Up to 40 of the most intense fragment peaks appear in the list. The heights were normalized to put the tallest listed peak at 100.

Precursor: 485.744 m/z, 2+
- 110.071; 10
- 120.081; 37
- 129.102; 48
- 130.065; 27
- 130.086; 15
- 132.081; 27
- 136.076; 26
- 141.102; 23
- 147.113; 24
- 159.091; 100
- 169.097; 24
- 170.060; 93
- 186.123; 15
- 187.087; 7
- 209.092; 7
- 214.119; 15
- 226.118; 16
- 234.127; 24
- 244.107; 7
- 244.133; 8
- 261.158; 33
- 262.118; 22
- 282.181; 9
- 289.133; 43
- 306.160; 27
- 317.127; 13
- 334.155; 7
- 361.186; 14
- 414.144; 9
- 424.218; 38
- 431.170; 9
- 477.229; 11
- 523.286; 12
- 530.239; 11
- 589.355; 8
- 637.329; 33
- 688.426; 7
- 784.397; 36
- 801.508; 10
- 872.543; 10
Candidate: WFNVYNK
Chance of being right: 0.99
Monoisotopic mass: 969.4709 Da
Cleavages seen: 6 of 6
Residues the ladder does not order: none
What each peak is:
- 110.071; 10 (?)
- 120.081; 37 (immonium F)
- 129.102; 48 (y1-H2O)
- 130.065; 27 (?)
- 130.086; 15 (y1-NH3)
- 132.081; 27 (?)
- 136.076; 26 (immonium Y)
- 141.102; 23 (?)
- 147.113; 24 (y1)
- 159.091; 100 (immonium W)
- 169.097; 24 (?)
- 170.060; 93 (?)
- 186.123; 15 (internal NV-CO)
- 187.087; 7 (?)
- 209.092; 7 (?)
- 214.119; 15 (internal NV)
- 226.118; 16 (?)
- 234.127; 24 (?)
- 244.107; 7 (?)
- 244.133; 8 (?)
- 261.158; 33 (y2)
- 262.118; 22 (internal FN)
- 282.181; 9 (?)
- 289.133; 43 (?)
- 306.160; 27 (a2)
- 317.127; 13 (?)
- 334.155; 7 (b2)
- 361.186; 14 (internal FNV)
- 414.144; 9 (?)
- 424.218; 38 (y3)
- 431.170; 9 (b3-NH3)
- 477.229; 11 (prec-NH3 2+)
- 523.286; 12 (y4)
- 530.239; 11 (b4-NH3)
- 589.355; 8 (?)
- 637.329; 33 (y5)
- 688.426; 7 (?)
- 784.397; 36 (y6)
- 801.508; 10 (?)
- 872.543; 10 (?)

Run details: The sample was prepared from Homo sapiens. Experimental condition: method: Q Exactive, LC-MS/MS. Tandem mass spectra were obtained by HCD.